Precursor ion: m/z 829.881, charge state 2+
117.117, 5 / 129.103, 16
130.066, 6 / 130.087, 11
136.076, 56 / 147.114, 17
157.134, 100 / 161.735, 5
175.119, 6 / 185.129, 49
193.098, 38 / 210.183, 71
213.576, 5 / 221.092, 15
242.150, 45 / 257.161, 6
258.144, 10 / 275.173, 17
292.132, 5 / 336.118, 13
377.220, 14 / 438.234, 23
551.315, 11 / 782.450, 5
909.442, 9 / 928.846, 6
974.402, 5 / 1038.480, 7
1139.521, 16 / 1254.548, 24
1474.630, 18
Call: ALGYDTENDELYQK - secure, 99%
Bond coverage: 10 of 13
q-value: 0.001
Order taken from the database: A1-L2, N8-E10
Peak identities:
117.117, 5 = n/a / 129.103, 16 = y1-H2O
130.066, 6 = n/a / 130.087, 11 = y1-NH3
136.076, 56 = immonium Y / 147.114, 17 = y1
157.134, 100 = a2 / 161.735, 5 = n/a
175.119, 6 = n/a / 185.129, 49 = b2
193.098, 38 = int GY-CO / 210.183, 71 = n/a
213.576, 5 = n/a / 221.092, 15 = int GY
242.150, 45 = b3 / 257.161, 6 = y2-H2O
258.144, 10 = y2-NH3 / 275.173, 17 = y2
292.132, 5 = int YQ / 336.118, 13 = int GYD
377.220, 14 = n/a / 438.234, 23 = y3
551.315, 11 = y4 / 782.450, 5 = n/a
909.442, 9 = y7 / 928.846, 6 = n/a
974.402, 5 = n/a / 1038.480, 7 = y8
1139.521, 16 = y9 / 1254.548, 24 = y10
1474.630, 18 = y12

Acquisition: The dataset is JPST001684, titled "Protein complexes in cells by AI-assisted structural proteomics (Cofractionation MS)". This sample is of Bacillus subtilis subsp. subtilis str. 168 origin. Sample conditions: strain: 168. enzyme=trypsin. Spectra from Q Exactive.